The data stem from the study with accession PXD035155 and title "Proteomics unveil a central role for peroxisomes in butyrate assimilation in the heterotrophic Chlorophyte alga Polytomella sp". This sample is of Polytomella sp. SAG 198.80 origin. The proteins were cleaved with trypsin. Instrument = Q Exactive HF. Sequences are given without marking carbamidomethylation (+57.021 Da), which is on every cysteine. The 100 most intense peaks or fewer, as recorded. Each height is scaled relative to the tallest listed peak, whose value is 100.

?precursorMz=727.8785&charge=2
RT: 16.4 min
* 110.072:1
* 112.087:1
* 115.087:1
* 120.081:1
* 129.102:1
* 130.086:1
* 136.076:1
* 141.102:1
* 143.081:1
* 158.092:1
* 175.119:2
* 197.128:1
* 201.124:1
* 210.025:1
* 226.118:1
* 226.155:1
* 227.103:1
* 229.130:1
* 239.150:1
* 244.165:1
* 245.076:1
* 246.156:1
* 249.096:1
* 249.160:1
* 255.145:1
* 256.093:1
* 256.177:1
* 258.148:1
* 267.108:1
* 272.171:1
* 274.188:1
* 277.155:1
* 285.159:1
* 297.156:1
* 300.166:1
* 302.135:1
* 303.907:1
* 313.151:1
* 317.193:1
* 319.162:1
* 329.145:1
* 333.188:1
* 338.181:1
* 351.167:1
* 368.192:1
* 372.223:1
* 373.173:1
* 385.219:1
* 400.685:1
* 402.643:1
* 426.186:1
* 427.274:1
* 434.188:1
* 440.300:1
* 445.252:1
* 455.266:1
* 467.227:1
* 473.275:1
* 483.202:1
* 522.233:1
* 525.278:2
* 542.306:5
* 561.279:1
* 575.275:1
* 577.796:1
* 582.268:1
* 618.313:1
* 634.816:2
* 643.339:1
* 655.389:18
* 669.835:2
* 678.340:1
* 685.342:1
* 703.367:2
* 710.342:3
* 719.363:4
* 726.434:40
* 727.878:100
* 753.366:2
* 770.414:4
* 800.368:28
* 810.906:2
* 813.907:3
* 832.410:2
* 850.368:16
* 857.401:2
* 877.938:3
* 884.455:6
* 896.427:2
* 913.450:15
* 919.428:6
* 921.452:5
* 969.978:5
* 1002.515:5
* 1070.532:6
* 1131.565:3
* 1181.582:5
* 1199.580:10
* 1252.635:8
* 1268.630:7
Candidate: VREWNDLPQAAR - 99%
PTMs: none
Mass error: -0.1 ppm
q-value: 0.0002
Source protein: Adenylosuccinate synthetase (A6XGV9)
Residues: 74-85
Neutral mass: 1453.742 Da
What each peak is: 175.12 y1+ +R | 246.16 y2+ +A | 317.19 y3+ +A | 445.25 y4+ +Q | 542.31 y5+ +P | 655.39 y6+ +L | 770.41 y7+ +D | 884.46 y8+ +N | 1070.53 y9+ +W | 1199.58 y10+ +E | 678.34 y11++ +R | 256.18 b2+ +VR | 385.22 b3+ +E | 685.34 b5+ +WN | 800.37 b6+ +D | 400.69 b6++ | 913.45 b7+ +L | 158.09 y1-NH3+ | 229.13 y2-NH3+ | 300.17 y3-NH3+ | 525.28 y5-NH3+ | 669.84 y11-NH3++ | 239.15 b2-NH3+ | 368.19 b3-NH3+ | 896.43 b7-NH3+ | 719.36 parent-NH3++ | 727.88 parent++ | 115.09 int(AA-CO) | 143.08 int(AA) | 226.12 int(PQ) | 297.16 int(PQA) | 112.09 Imm-R-NH3